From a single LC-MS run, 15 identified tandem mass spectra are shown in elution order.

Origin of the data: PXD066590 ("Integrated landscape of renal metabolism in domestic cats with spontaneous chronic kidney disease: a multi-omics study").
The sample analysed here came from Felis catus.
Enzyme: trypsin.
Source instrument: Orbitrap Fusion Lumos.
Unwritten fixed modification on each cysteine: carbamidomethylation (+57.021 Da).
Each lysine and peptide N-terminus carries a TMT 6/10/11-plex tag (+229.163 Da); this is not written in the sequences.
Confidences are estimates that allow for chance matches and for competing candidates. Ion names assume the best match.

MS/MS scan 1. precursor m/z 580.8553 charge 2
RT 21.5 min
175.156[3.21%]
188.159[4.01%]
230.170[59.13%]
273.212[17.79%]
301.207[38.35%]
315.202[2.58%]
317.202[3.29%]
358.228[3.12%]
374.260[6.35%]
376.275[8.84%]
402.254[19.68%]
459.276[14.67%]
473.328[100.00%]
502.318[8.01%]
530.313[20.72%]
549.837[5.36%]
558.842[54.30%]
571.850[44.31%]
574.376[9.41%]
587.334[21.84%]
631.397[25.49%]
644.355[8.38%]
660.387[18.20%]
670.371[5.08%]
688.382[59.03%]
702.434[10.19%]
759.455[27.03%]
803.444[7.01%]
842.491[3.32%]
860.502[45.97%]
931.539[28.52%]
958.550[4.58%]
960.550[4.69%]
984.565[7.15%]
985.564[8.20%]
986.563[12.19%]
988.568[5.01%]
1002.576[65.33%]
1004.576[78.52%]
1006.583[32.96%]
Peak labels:
| m/z | ion |
|---|---|
| 230.170 | cleaved tag |
| 273.212 | a1 |
| 301.207 | b1 |
| 374.260 | a2 |
| 376.275 | y1 |
| 402.254 | b2 |
| 459.276 | b3 |
| 473.328 | y2 |
| 502.318 | a4 |
| 530.313 | b4 |
| 571.850 | precursor-H2O^2 |
| 574.376 | y3 |
| 587.334 | b5 |
| 631.397 | y4 |
| 660.387 | a6 |
| 670.371 | b6-H2O |
| 688.382 | b6 |
| 702.434 | y5 |
| 759.455 | y6 |
| 842.491 | y7-H2O |
| 860.502 | y7 |
Sequences that fit:
1) ATGAGTPK (0.99)

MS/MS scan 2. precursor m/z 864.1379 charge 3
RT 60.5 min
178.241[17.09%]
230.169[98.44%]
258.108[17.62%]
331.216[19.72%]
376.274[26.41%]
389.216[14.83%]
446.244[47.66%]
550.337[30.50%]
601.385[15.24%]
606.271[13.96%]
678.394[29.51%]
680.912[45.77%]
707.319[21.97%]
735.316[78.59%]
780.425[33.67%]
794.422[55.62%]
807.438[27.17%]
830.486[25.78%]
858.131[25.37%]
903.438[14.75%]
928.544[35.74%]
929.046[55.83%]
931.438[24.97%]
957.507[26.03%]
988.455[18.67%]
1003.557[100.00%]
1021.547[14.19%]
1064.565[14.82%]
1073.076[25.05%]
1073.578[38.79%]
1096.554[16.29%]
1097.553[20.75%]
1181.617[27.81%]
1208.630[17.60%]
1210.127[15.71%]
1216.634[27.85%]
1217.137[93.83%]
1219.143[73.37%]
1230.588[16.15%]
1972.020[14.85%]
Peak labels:
| m/z | ion |
|---|---|
| 230.169 | cleaved tag |
| 258.108 | int EQ |
| 331.216 | b1 |
| 376.274 | y1 |
| 446.244 | b2 |
| 550.337 | y3 |
| 606.271 | b3 |
| 678.394 | y4 |
| 680.912 | y8^2 |
| 707.319 | a4 |
| 735.316 | b4 |
| 794.422 | b10^2 |
| 807.438 | y5 |
| 830.486 | y11^2 |
| 858.131 | precursor-H2O^3 |
| 903.438 | a6 |
| 928.544 | y13^2 |
| 929.046 | y13^2 isotope |
| 931.438 | b6 |
| 988.455 | b7 |
| 1003.557 | y7 |
| 1073.076 | y15^2 |
| 1073.578 | y15^2 isotope |
| 1230.588 | b9 |
Sequences that fit:
1) TDCEPVGLEKPVEQSSK (0.99)

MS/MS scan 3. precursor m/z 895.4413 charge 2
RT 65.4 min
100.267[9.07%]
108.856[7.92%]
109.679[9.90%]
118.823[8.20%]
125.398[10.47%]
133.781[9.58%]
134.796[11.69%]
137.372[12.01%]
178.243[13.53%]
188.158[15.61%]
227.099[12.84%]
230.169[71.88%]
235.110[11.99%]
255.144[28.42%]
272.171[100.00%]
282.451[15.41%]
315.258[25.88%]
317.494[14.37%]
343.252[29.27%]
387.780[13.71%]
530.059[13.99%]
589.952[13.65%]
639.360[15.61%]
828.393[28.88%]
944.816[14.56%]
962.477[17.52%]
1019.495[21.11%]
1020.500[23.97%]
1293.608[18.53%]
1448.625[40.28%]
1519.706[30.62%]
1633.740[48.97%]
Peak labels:
| m/z | ion |
|---|---|
| 230.169 | cleaved tag |
| 255.144 | y2-NH3 |
| 272.171 | y2 |
| 315.258 | a1 |
| 343.252 | b1 |
| 828.393 | y7 |
| 962.477 | b6 |
| 1019.495 | b7 |
| 1020.500 | b7 isotope |
Sequences that fit:
1) ITCTQEGWSPEPR (0.90)

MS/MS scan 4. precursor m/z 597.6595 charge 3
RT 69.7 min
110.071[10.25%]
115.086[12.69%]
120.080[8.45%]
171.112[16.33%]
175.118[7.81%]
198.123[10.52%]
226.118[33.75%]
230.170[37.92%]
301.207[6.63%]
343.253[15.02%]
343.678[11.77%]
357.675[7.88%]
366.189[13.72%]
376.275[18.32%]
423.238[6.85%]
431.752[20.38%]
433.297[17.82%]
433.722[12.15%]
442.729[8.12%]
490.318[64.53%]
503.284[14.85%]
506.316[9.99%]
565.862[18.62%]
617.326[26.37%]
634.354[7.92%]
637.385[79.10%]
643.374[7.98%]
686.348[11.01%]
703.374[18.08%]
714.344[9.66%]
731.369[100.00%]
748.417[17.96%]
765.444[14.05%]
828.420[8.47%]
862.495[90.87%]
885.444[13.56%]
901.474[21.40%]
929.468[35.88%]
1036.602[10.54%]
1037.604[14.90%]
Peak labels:
| m/z | ion |
|---|---|
| 120.080 | F immonium |
| 198.123 | int PQ-CO |
| 226.118 | int PQ |
| 230.170 | cleaved tag |
| 343.253 | b1 |
| 376.275 | y1 |
| 423.238 | y6-NH3^2 |
| 431.752 | y6^2 |
| 433.297 | y2 |
| 490.318 | y3 |
| 503.284 | b2 |
| 617.326 | b3 |
| 637.385 | y4 |
| 703.374 | a4 |
| 714.344 | b4-NH3 |
| 731.369 | b4 |
| 748.417 | y5-NH3 |
| 765.444 | y5 |
| 828.420 | b5 |
| 862.495 | y6 |
| 901.474 | a6 |
| 929.468 | b6 |
Sequences that fit:
1) LCNNPTPQFGGK (0.99)

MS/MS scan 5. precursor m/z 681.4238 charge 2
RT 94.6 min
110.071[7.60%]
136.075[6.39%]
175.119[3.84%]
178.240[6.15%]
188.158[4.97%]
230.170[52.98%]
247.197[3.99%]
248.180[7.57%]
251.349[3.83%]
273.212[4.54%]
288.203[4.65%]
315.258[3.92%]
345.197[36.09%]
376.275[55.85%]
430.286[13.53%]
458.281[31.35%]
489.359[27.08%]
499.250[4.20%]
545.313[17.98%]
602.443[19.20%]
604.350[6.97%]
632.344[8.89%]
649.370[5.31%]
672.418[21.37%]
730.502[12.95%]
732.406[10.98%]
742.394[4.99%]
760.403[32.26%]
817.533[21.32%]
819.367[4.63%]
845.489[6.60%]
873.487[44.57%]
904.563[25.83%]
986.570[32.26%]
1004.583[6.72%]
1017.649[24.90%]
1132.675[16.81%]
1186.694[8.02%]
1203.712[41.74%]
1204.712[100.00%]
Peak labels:
| m/z | ion |
|---|---|
| 230.170 | cleaved tag |
| 345.197 | b1 |
| 376.275 | y1 |
| 430.286 | a2 |
| 458.281 | b2 |
| 489.359 | y2 |
| 545.313 | b3 |
| 602.443 | y3 |
| 604.350 | a4 |
| 632.344 | b4 |
| 672.418 | precursor-H2O^2 |
| 730.502 | y4 |
| 732.406 | a5 |
| 742.394 | b5-H2O |
| 760.403 | b5 |
| 817.533 | y5 |
| 845.489 | a6 |
| 873.487 | b6 |
| 904.563 | y6 |
| 986.570 | b7 |
| 1017.649 | y7 |
Sequences that fit:
1) DLSSQLLK (0.99)

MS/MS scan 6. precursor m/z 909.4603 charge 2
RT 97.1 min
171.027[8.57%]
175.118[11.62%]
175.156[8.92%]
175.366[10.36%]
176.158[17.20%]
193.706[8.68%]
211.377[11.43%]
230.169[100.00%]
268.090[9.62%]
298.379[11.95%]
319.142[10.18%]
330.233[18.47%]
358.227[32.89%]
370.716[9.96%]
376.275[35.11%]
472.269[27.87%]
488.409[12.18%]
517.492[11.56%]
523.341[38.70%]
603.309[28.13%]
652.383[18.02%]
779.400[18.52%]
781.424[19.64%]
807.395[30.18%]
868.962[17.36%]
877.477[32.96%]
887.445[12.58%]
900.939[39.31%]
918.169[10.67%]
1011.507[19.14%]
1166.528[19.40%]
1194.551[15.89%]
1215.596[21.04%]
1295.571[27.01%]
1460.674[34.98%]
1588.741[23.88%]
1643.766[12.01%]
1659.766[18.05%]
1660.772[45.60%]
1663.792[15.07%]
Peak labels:
| m/z | ion |
|---|---|
| 230.169 | cleaved tag |
| 330.233 | a1 |
| 358.227 | b1 |
| 376.275 | y1 |
| 472.269 | b2 |
| 523.341 | y2 |
| 603.309 | b3 |
| 652.383 | y3 |
| 779.400 | a5 |
| 781.424 | y4 |
| 807.395 | b5 |
| 900.939 | precursor-NH3^2 |
| 1011.507 | y6 |
| 1166.528 | b8 |
| 1215.596 | y8 |
| 1295.571 | b9 |
| 1460.674 | y10 |
Sequences that fit:
1) QNMGFTEEEFK (0.99)

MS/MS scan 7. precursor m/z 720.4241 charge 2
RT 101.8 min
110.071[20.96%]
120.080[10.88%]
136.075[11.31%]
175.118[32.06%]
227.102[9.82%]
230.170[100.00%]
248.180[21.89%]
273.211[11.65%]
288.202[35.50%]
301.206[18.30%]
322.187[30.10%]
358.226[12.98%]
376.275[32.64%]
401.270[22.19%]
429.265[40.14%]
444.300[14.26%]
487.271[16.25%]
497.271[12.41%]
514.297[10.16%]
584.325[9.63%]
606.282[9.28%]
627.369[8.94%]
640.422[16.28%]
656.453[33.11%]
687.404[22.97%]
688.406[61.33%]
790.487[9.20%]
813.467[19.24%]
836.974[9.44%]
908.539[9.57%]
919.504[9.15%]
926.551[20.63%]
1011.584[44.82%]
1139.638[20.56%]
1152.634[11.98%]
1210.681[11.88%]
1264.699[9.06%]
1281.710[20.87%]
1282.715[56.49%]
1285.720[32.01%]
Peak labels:
| m/z | ion |
|---|---|
| 175.118 | y1 |
| 230.170 | cleaved tag |
| 273.211 | a1 |
| 288.202 | y2 |
| 301.206 | b1 |
| 358.226 | b2 |
| 401.270 | a3 |
| 429.265 | b3 |
| 497.271 | y4-NH3 |
| 514.297 | y4 |
| 627.369 | b5 |
| 813.467 | b7 |
| 908.539 | b8-H2O |
| 926.551 | b8 |
| 1011.584 | y9 |
| 1139.638 | y11 |
| 1152.634 | b10 |
Sequences that fit:
1) AGAPTVSLPELR (0.99)

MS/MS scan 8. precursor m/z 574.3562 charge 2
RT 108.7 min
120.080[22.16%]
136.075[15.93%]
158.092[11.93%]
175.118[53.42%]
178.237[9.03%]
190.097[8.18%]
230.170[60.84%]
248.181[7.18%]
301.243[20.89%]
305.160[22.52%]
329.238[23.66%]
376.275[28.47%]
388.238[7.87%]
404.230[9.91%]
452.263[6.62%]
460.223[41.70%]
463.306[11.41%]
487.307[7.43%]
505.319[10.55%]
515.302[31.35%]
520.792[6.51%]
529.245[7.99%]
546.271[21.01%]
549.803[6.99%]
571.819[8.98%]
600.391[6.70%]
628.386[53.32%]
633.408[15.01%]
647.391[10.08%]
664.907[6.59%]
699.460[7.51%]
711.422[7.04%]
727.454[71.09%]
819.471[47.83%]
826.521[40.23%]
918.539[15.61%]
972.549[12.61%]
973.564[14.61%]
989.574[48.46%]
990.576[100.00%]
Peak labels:
| m/z | ion |
|---|---|
| 120.080 | F immonium |
| 158.092 | y1-NH3 |
| 175.118 | y1 |
| 230.170 | cleaved tag |
| 301.243 | a1 |
| 305.160 | y2-NH3 |
| 329.238 | b1 |
| 404.230 | y3-NH3 |
| 487.307 | a3 |
| 515.302 | b3 |
| 600.391 | a4 |
| 628.386 | b4 |
| 633.408 | y5 |
| 699.460 | a5 |
| 727.454 | b5 |
| 819.471 | y7 |
| 826.521 | b6 |
Sequences that fit:
1) VGEIVVFR (0.99)

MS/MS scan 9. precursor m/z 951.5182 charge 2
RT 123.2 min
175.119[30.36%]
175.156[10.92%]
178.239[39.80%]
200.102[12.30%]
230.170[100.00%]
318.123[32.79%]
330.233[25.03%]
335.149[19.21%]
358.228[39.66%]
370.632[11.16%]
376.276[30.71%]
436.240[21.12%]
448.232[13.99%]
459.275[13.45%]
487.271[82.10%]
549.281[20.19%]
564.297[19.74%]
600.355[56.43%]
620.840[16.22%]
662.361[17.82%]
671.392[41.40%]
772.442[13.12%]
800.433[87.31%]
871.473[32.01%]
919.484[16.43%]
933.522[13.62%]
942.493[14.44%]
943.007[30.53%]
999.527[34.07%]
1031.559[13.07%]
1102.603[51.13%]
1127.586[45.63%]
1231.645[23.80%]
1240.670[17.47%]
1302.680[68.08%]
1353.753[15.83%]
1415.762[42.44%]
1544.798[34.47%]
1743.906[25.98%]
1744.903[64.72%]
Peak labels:
| m/z | ion |
|---|---|
| 175.119 | y1 |
| 200.102 | int AQ |
| 230.170 | cleaved tag |
| 318.123 | y2-NH3 |
| 330.233 | a1 |
| 335.149 | y2 |
| 358.228 | b1 |
| 448.232 | y3 |
| 459.275 | a2 |
| 487.271 | b2 |
| 549.281 | y4 |
| 600.355 | b3 |
| 662.361 | y5 |
| 671.392 | b4 |
| 772.442 | a5 |
| 800.433 | b5 |
| 871.473 | b6 |
| 943.007 | precursor-NH3^2 |
| 999.527 | b7 |
| 1031.559 | y8 |
| 1102.603 | y9 |
| 1127.586 | b8 |
| 1231.645 | y10 |
| 1240.670 | b9 |
| 1302.680 | y11 |
| 1353.753 | b10 |
| 1415.762 | y12 |
| 1544.798 | y13 |
Sequences that fit:
1) QEIAEAQQLITICR (0.99)

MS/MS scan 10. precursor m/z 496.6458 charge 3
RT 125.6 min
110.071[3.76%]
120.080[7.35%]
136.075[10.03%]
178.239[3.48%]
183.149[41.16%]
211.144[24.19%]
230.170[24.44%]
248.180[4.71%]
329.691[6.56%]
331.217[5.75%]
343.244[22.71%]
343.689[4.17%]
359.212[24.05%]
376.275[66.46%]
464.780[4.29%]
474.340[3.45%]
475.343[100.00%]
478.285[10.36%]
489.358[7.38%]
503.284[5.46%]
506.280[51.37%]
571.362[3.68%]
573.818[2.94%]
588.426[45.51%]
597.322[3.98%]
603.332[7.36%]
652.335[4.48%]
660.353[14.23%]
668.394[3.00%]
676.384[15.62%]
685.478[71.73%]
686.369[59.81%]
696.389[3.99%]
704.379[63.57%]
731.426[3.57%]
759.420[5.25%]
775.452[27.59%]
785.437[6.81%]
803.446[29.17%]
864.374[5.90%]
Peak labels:
| m/z | ion |
|---|---|
| 120.080 | F immonium |
| 183.149 | int PL-CO |
| 211.144 | int PL |
| 230.170 | cleaved tag |
| 331.217 | a1 |
| 343.244 | y4^2 |
| 359.212 | b1 |
| 376.275 | y1 |
| 475.343 | y2 |
| 478.285 | a2 |
| 506.280 | b2 |
| 588.426 | y3 |
| 603.332 | b3 |
| 676.384 | a4 |
| 685.478 | y4 |
| 686.369 | b4-H2O |
| 704.379 | b4 |
| 775.452 | a5 |
| 785.437 | b5-H2O |
| 803.446 | b5 |
Sequences that fit:
1) EFPTVPLVK (0.99)

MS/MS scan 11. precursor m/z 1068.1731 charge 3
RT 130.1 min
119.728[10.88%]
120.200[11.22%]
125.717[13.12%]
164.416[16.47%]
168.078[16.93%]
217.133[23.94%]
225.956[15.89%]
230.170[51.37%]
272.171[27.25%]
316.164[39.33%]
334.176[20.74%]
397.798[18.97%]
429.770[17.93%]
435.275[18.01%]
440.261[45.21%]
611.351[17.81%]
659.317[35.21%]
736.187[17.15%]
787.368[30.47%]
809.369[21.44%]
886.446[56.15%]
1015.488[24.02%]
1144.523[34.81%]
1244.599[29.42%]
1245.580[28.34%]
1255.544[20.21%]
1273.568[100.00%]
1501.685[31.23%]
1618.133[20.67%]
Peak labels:
| m/z | ion |
|---|---|
| 230.170 | cleaved tag |
| 272.171 | y2 |
| 316.164 | int PFA |
| 440.261 | y4 |
| 659.317 | b4 |
| 787.368 | b6 |
| 886.446 | b7 |
| 1015.488 | b8 |
| 1144.523 | b9 |
| 1244.599 | y11 |
| 1245.580 | a10 |
| 1273.568 | b10 |
| 1501.685 | y14 |
Sequences that fit:
1) DQGEAGVEEEPFALGAEASNFQQEPAPR (0.90)

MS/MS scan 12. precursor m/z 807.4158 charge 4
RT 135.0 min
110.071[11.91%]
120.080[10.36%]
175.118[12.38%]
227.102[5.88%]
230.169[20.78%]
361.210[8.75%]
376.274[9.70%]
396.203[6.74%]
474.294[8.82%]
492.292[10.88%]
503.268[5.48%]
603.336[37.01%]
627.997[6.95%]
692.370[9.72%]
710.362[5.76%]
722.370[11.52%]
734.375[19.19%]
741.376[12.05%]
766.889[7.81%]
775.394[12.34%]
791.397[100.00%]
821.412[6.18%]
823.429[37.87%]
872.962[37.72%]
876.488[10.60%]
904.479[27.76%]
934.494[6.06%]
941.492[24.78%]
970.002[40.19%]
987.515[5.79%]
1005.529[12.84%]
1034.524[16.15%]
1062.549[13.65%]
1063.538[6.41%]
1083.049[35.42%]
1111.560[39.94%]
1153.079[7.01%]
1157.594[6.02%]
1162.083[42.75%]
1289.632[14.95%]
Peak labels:
| m/z | ion |
|---|---|
| 110.071 | H immonium |
| 120.080 | F immonium |
| 175.118 | y1 |
| 227.102 | int PE |
| 230.169 | cleaved tag |
| 361.210 | b1 |
| 474.294 | b2 |
| 492.292 | y4 |
| 603.336 | b3 |
| 627.997 | y16^3 |
| 692.370 | y6 |
| 722.370 | y19^3 |
| 734.375 | b4 |
| 741.376 | y20^3 |
| 766.889 | y13^2 |
| 791.397 | b5 |
| 821.412 | y7 |
| 823.429 | y14^2 |
| 872.962 | y15^2 |
| 876.488 | a6 |
| 904.479 | b6 |
| 934.494 | y8 |
| 941.492 | y16^2 |
| 970.002 | y17^2 |
| 987.515 | b7-H2O |
| 1005.529 | b7 |
| 1034.524 | y18^2 |
| 1062.549 | b8 |
| 1063.538 | y9 |
| 1083.049 | y19^2 |
| 1111.560 | y20^2 |
| 1153.079 | y21-H2O^2 |
| 1162.083 | y21^2 |
| 1289.632 | y11 |
Sequences that fit:
1) MLEMGITGPEGHVLSRPEELEAEAVFR (0.99)

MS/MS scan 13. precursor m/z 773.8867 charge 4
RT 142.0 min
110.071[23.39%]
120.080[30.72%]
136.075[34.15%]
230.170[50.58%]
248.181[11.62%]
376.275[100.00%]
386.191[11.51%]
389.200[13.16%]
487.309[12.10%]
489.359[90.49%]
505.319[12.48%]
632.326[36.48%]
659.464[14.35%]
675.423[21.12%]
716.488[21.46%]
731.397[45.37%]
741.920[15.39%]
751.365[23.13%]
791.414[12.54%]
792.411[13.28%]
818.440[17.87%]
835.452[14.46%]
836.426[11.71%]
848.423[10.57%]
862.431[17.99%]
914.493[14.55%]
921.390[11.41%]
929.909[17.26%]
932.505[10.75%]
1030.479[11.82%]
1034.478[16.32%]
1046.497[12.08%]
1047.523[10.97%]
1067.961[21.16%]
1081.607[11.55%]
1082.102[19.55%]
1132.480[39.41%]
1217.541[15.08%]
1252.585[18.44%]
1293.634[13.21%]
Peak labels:
| m/z | ion |
|---|---|
| 110.071 | H immonium |
| 120.080 | F immonium |
| 230.170 | cleaved tag |
| 376.275 | y1 |
| 489.359 | y2 |
| 632.326 | b3 |
| 659.464 | y4 |
| 716.488 | y5 |
| 731.397 | b4 |
| 741.920 | y11-H2O^2 |
| 862.431 | b5 |
| 921.390 | b14-NH3^2 |
| 929.909 | b14^2 |
| 1034.478 | b7 |
| 1067.961 | b16^2 |
| 1132.480 | b17^2 |
| 1217.541 | b19^2 |
Sequences that fit:
1) CIEVMGDGCLNNEHFEELGGILK (0.99)

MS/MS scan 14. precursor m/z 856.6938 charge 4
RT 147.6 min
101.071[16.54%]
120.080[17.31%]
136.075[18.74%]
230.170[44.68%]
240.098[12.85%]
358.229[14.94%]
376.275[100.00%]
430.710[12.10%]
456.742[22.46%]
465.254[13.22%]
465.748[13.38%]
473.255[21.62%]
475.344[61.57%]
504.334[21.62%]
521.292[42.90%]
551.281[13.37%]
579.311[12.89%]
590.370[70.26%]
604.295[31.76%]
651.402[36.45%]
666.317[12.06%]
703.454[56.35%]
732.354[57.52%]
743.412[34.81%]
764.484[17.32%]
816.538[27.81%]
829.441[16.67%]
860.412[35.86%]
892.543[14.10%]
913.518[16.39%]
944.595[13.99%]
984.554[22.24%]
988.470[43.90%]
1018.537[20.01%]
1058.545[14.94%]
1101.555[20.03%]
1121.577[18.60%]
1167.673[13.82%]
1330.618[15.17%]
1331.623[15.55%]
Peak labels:
| m/z | ion |
|---|---|
| 101.071 | Q immonium |
| 120.080 | F immonium |
| 136.075 | Y immonium |
| 230.170 | cleaved tag |
| 358.229 | b1 |
| 376.275 | y1 |
| 504.334 | y2 |
| 521.292 | b2 |
| 651.402 | y3 |
| 764.484 | y4 |
| 829.441 | b5 |
| 892.543 | y5 |
| 1058.545 | b7 |
| 1167.673 | y7 |
Sequences that fit:
1) QYPPNTQVEVQNDGAESAVFQQLFQK (0.90)

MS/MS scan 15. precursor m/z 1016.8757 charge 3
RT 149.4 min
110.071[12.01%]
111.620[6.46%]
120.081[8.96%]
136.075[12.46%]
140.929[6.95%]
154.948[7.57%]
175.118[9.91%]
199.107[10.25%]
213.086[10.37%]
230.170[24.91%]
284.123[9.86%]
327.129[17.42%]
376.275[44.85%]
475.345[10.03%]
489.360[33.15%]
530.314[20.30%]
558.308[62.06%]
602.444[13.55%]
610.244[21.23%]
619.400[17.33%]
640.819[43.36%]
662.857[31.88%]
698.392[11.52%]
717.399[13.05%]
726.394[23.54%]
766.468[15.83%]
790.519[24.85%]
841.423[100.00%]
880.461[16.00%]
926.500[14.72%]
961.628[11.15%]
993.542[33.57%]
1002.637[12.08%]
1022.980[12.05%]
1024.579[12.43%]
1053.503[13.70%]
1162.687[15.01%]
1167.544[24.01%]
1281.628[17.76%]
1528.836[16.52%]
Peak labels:
| m/z | ion |
|---|---|
| 136.075 | Y immonium |
| 213.086 | int DP |
| 230.170 | cleaved tag |
| 284.123 | int PAD |
| 327.129 | int PDN |
| 376.275 | y1 |
| 489.360 | y2 |
| 530.314 | a4 |
| 558.308 | b4 |
| 602.444 | y3 |
| 610.244 | int PADPDN |
| 726.394 | b6 |
| 790.519 | y5 |
| 841.423 | b7 |
| 1053.503 | b9 |
| 1162.687 | y9 |
| 1167.544 | b10 |
Sequences that fit:
1) DGGVPADPDNIYLTTGASDGISTILK (0.90)